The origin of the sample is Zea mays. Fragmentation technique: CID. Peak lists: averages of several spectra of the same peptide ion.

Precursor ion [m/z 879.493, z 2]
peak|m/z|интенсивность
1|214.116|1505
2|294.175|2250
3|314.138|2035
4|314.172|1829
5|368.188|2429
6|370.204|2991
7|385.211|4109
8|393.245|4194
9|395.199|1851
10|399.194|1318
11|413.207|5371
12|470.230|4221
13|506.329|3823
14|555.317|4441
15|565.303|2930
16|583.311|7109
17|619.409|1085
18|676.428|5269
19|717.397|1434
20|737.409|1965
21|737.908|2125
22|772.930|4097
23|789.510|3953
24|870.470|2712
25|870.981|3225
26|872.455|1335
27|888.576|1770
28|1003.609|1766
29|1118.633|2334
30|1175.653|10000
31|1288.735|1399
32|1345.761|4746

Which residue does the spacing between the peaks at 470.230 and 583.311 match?
The residue matching the gap of 113.081 is leucine or isoleucine (L/I), residue mass 113.084.

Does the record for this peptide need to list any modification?
No reportable modification.

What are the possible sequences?
1. GGVAGAGLGDDVLGLIVFK (0.99)

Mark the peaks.
b3 214.12, y2 294.18, a6 385.21, y3 393.25, b6-H2O 395.20, b6 413.21, b7 470.23, y4 506.33, a8 555.32, b8-H2O 565.30, b8 583.31, y5 619.41, y6 676.43, y15^2 737.41, y15^2 13C 737.91, y16^2 772.93, y7 789.51, prec-H2O^2 870.47, prec-NH3^2 870.98, y8 888.58, y9 1003.61, y10 1118.63, y11 1175.65, y12 1288.74, y13 1345.76

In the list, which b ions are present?
b3, b6, b7 and b8.